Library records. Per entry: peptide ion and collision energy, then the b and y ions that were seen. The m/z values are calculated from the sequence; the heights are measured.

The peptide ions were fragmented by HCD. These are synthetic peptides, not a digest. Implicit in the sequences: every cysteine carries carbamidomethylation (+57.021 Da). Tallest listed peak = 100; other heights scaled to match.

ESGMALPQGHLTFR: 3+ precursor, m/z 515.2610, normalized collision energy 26
- 175.119 <2> "y1"
- 217.082 <2> "b2"
- 274.103 <2> "b3"
- 365.703 <1> "y6++"
- 423.235 <2> "y3"
- 429.733 <3> "y7++"
- 478.259 <100> "y8++"
- 534.801 <28> "y9++"
- 536.319 <2> "y4"
- 570.320 <26> "y10++"
- 635.840 <3> "y11++"
- 664.351 <8> "y12++"
- 673.378 <2> "y5"
- 707.867 <2> "y13++"
- 730.399 <7> "y6"
- 858.458 <3> "y7"
- 955.511 <13> "y8"

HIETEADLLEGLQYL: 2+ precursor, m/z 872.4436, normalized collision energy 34
- 132.102 <19> "y1"
- 251.150 <30> "b2"
- 295.165 <44> "y2"
- 380.193 <12> "b3"
- 398.677 <8> "b7++"
- 423.224 <6> "y3"
- 455.219 <25> "b8++"
- 481.241 <8> "b4"
- 511.761 <22> "b9++"
- 576.283 <8> "b10++"
- 604.793 <6> "b11++"
- 610.283 <17> "b5"
- 681.320 <14> "b6"
- 796.347 <82> "b7"
- 806.896 <2> "b14++"
- 909.431 <100> "b8"
- 1022.515 <35> "b9"
- 1151.558 <20> "b10"
- 1208.579 <46> "b11"
- 1321.663 <14> "b12"
- 1449.722 <8> "b13"

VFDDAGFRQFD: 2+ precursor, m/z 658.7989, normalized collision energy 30
- 134.045 <4> "y1"
- 247.144 <30> "b2"
- 281.113 <7> "y2"
- 362.171 <13> "b3"
- 409.172 <2> "y3"
- 477.198 <6> "b4"
- 518.746 <2> "b9++"
- 548.235 <4> "b5"
- 565.273 <15> "y4"
- 605.257 <2> "b6"
- 609.265 <3> "y10++"
- 712.341 <13> "y5"
- 769.363 <53> "y6"
- 840.400 <39> "y7"
- 908.426 <7> "b8"
- 955.427 <37> "y8"
- 1036.485 <10> "b9"
- 1070.454 <100> "y9"
- 1217.522 <21> "y10"

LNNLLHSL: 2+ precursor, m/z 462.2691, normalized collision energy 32
- 110.071 <39> "imm(H)"
- 132.102 <8> "y1"
- 219.134 <11> "y2"
- 228.134 <53> "b2"
- 342.177 <35> "b3"
- 356.193 <100> "y3"
- 455.261 <9> "b4"
- 469.277 <30> "y4"
- 582.361 <11> "y5"
- 696.404 <28> "y6"
- 792.436 <7> "b7"
- 810.447 <35> "y7"